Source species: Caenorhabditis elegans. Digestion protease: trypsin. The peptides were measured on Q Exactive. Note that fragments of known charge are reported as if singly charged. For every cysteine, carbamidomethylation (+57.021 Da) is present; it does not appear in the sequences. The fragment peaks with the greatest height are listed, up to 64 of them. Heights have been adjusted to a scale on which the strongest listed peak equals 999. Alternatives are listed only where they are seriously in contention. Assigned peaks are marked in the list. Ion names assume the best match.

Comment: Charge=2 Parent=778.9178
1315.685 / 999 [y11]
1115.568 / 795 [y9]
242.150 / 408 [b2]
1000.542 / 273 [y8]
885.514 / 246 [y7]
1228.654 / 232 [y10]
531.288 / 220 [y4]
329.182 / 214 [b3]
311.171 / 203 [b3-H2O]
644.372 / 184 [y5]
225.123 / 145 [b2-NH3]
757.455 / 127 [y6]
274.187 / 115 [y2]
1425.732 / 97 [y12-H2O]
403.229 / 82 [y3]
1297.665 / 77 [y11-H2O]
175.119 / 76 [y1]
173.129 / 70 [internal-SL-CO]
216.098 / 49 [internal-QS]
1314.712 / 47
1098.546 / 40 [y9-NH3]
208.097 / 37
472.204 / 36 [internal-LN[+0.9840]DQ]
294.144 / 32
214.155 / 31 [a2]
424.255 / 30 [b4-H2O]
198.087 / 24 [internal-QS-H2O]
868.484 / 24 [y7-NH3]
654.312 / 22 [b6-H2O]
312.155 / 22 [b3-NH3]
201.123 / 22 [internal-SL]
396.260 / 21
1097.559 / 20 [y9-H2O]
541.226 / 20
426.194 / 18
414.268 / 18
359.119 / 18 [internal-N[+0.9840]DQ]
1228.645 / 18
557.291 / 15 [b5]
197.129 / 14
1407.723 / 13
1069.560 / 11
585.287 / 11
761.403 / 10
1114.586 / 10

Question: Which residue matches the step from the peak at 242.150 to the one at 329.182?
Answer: A residue mass of 87.032, that of serine (S), matches the observed gap of 87.032.

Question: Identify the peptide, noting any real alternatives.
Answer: IQSLN[+0.9840]DQLIQEVR - very strong

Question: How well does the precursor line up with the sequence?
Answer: A theoretical m/z of 778.9176 puts the error at +0.3 ppm.

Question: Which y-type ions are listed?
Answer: y1, y2, y3, y4, y5, y6, y7, y8, y9, y10 and y11.

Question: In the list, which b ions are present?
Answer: b2, b3 and b5.